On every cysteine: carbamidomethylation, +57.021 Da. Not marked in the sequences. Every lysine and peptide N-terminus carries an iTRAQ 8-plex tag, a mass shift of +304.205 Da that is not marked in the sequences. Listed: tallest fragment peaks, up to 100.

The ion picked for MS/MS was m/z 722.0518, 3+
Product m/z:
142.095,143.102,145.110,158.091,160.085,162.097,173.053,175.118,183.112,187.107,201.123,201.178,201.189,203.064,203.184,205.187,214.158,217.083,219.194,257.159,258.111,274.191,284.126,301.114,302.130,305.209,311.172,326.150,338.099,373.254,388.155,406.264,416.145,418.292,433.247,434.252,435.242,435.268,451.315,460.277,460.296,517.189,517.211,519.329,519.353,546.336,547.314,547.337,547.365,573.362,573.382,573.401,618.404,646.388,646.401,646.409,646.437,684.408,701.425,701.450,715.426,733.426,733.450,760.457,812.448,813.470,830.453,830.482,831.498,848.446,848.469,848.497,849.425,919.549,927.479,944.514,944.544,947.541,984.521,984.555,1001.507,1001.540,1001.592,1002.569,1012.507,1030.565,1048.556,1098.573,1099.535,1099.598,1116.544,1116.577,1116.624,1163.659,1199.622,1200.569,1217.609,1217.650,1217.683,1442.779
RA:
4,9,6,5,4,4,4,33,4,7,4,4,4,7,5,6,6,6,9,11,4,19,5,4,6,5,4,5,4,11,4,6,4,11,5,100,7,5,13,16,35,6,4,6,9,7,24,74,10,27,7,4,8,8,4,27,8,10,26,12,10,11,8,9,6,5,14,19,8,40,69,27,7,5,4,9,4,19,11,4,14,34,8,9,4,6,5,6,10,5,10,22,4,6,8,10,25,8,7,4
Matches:
1) EIVSDVTDGNEQLSVVR, probability 0.99
Modified residues: only the fixed ones; Molecular formula: C84[13C]7H154N25[15N]O34; Calculated mass: 2163.1326 Da; Cleavages seen: 16 of 16; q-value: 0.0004; Taxon: Felis catus; Residues whose order the peaks leave open: none
Explained peaks:
mz,ion
434.252,b1
547.337,b2
848.469,b5
460.296,y4
1001.540,y9
175.118,y1
646.409,b3
573.362,y5
701.425,y6
1217.609,y11
1116.577,y10
830.482,y7
947.541,b6
274.191,y2
830.453,b5-H2O
373.254,y3
257.159,y2-NH3
984.521,y9-NH3
715.426,b4-H2O
684.408,y6-NH3
1099.535,y10-NH3
1200.569,y11-NH3
944.514,y8
519.353,a2
618.404,a3
733.450,b4
1199.622,y11-H2O
187.107,internal VS
1030.565,b7-H2O
217.083,internal TD
1098.573,y10-H2O
406.264,a1
812.448,y7-H2O
158.091,y1-NH3
258.111,internal EQ
301.114,internal GNE
927.479,y8-NH3
201.123,internal VT
183.112,internal VT-H2O
416.145,internal DGNE

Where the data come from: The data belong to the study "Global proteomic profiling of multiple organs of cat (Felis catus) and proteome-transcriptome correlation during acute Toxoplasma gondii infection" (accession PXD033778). Species: Felis catus. Conditions of this sample: time: 7 days post-infection. Enzyme: trypsin. Instrument used: TripleTOF 5600.